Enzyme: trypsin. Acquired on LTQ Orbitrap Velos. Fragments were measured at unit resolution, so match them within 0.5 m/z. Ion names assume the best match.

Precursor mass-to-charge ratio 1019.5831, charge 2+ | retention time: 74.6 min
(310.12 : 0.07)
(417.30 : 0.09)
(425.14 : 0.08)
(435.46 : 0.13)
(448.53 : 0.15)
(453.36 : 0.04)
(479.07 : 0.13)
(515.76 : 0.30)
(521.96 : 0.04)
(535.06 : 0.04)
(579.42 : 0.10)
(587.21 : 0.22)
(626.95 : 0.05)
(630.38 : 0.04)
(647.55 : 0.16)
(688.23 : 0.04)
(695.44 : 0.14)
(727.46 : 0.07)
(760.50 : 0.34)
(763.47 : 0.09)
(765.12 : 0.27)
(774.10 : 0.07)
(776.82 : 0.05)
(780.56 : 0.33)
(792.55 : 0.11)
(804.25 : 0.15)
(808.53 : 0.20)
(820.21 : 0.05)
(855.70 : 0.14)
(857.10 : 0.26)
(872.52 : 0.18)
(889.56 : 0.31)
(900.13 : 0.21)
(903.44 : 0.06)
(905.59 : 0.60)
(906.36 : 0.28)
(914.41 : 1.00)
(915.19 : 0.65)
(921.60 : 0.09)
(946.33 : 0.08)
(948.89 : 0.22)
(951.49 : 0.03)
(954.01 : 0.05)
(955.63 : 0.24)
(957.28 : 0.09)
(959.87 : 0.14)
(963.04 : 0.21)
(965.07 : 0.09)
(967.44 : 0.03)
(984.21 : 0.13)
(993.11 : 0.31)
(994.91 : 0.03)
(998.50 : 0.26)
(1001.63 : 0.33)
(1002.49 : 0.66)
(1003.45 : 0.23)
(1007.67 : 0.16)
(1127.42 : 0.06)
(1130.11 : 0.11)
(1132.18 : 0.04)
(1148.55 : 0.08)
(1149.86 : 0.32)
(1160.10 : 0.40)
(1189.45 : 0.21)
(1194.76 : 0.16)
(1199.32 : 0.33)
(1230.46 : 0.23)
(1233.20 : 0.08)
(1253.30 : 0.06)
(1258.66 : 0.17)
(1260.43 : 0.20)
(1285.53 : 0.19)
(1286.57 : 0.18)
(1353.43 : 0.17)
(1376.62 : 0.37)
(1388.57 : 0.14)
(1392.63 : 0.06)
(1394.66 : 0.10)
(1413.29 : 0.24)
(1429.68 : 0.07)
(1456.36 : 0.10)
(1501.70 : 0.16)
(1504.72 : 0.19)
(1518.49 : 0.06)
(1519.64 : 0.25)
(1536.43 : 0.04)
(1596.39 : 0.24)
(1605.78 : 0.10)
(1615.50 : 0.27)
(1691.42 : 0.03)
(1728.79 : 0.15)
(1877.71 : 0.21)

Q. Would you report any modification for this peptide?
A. No, nothing to report.

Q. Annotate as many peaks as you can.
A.
y(2)	310.12
y(3)	425.14
y(6)	780.56
y(9)	1149.86
y(12)	1504.72
y(15)^2	914.41
y(16)^2	963.04
b(4)	435.46
b(6)	647.55
b(7)	760.50
b(8)	889.56
b(9)	1002.49
b(11)	1258.66
b(15)	1728.79
y(6)-17	763.47
y(15)-18^2	905.59
y(16)-18^2	954.01
b(4)-18	417.30
b(9) isotope	1003.45

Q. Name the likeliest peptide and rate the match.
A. LPHSVLLEIQKELLDYK
ID confidence: confident
Alternatives: none